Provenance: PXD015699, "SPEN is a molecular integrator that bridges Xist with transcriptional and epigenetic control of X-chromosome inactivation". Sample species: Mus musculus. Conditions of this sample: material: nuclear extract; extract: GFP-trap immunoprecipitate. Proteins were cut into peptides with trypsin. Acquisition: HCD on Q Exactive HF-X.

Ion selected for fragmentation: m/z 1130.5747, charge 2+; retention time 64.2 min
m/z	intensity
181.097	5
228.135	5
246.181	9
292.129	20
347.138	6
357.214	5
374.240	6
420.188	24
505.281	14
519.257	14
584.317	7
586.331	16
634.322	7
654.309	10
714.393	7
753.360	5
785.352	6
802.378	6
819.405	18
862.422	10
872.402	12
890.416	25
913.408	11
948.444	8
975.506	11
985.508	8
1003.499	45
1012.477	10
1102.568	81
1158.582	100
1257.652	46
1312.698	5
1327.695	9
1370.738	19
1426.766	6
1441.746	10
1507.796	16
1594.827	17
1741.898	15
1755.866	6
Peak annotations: [(246.181, "y2"), (374.240, "y3"), (505.281, "y4"), (634.322, "y5"), (819.405, "y7"), (948.444, "y8"), (1158.582, "y10"), (1257.652, "y11"), (1370.738, "y12"), (1507.796, "y13"), (1594.827, "y14"), (1741.898, "y15"), (292.129, "b2"), (420.188, "b3"), (519.257, "b4"), (753.360, "b6"), (890.416, "b7"), (1003.499, "b8"), (1102.568, "b9"), (1312.698, "b11"), (1441.746, "b12"), (1755.866, "b15"), (357.214, "y3-NH3"), (802.378, "y7-NH3"), (872.402, "b7-H2O"), (862.422, "a7"), (975.506, "a8"), (228.135, "internal QV"), (654.309, "internal PLEGQE")]
Potential peptides: {"YQQVFSHIVPLEGQEMQVK": "99%"}
PTMs: none; Calculated monoisotopic mass: 2259.1358 Da; Mass error: -0.4 ppm; Cleavages seen: 14 of 18; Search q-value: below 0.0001; Protein: Zinc finger CCHC domain-containing protein 8 (Zcchc8, Q9CYA6); Protein positions: 206-224; Taxon: Mus musculus